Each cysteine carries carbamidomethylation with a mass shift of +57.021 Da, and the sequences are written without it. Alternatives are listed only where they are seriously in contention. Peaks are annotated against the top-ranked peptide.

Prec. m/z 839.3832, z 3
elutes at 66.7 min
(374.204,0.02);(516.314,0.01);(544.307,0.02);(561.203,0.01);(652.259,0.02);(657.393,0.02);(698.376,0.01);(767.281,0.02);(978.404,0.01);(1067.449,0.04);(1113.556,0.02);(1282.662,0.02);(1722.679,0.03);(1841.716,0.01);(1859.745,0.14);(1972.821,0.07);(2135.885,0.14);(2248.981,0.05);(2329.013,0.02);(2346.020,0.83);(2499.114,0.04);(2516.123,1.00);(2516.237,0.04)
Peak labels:
374.204  internal-PIY
516.314  a5
544.307  b5
561.203  y9++
652.259  y5
657.393  b6
698.376  b12++
767.281  y6
978.404  y16-NH3++
1282.662  b11
1722.679  y14
1841.716  y15-H2O
1859.745  y15
1972.821  y16
2135.885  y17
2248.981  y18
2329.013  y19-NH3
2346.020  y19
2516.123  precursor
Candidate: GLPIYIHCLTNICGHDEDCTK
Confidence: near certain, 99%
Modifications: only the fixed ones | Chemical formula: C106H166N30O35S3 | Precursor error: -0.6 ppm | Intensity explained: 95% | Precursor neutral mass: 2515.128 Da | Order taken from the database: G1-L2, C8-N11, C13-H15, E17-K21

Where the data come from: Enzyme used for proteolysis: trypsin. The instrument used was timsTOF Pro.